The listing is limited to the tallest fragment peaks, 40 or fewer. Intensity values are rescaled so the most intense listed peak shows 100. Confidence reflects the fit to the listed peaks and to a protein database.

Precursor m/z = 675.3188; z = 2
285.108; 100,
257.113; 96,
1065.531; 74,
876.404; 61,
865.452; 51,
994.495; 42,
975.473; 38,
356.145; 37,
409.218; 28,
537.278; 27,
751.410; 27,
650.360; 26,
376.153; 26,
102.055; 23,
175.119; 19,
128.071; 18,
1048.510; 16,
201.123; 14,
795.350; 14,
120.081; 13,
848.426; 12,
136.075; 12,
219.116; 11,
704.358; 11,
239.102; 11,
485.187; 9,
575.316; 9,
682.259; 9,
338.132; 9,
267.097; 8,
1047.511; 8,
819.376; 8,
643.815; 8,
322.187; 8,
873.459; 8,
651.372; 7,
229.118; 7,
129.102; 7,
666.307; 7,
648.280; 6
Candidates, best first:
  [Delta:H(2)C(2)]-EEAENTLQSFR	85%
Calculated mass: 1348.6259 Da | Precursor mass error: -2.1 ppm | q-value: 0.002 | Protein's organism: Homo sapiens | Order taken from the database: E1-E2
Interpreted peaks: 175.119 y1, 322.187 y2, 409.218 y3, 537.278 y4, 650.360 y5, 751.410 y6, 865.452 y7, 994.495 y8, 1065.531 y9, 285.108 b2, 356.145 b3, 485.187 b4, 848.426 y7-NH3, 1047.511 y9-H2O, 1048.510 y9-NH3, 267.097 b2-H2O, 338.132 b3-H2O, 795.350 b7-H2O, 128.071 a1, 257.113 a2, 666.307 precursor-H2O^2, 102.055 Imm-E, 120.081 Imm-F

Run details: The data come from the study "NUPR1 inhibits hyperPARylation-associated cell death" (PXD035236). The material is from Homo sapiens. The sample: strain: MiaPaCa-2; material: cell lysate immunoprecipitate; genotype: Flag-NUPR1 overexpression; treatment: glucose starvation; time: 24 h; extract: anti-Flag immunoprecipitation. Proteins were digested with trypsin. Acquisition: HCD on Q Exactive Plus.